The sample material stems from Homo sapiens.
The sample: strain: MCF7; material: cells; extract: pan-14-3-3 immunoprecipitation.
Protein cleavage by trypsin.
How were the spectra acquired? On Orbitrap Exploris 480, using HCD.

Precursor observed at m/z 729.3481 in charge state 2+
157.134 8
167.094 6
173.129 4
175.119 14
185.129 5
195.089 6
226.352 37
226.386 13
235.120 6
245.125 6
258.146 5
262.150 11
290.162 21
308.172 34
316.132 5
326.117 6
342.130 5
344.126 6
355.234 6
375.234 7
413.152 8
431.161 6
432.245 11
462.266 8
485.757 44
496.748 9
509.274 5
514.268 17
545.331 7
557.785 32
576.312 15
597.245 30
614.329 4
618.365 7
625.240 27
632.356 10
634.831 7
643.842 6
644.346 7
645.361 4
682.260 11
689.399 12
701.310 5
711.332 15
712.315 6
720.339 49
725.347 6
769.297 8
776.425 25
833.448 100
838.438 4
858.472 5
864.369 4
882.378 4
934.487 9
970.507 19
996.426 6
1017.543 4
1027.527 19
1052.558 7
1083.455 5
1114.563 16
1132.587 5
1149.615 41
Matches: {"C[Pyro-carbamidomethyl]SISGHGSLNSISR": 0.70}
Peaks accounted for: y1 175.119, y2 262.150, y3 375.234, y4 462.266, y5 576.312, y6 689.399, y7 776.425, y8 833.448, y9 970.507, y9(2+) 485.757, y10 1027.527, y10(2+) 514.268, y11 1114.563, y11(2+) 557.785, y12(2+) 614.329, b3 344.126, b4 431.161, b6 625.240, b7 682.260, b8 769.297, b9 882.378, b10 996.426, b11 1083.455, y2-NH3 245.125, b3-H2O 326.117, b4-H2O 413.152, b9-H2O 864.369, a3 316.132, a6 597.245, precursor-H2O(2+) 720.339, GH-CO internal 167.094, GH internal 195.089, ISG internal 258.146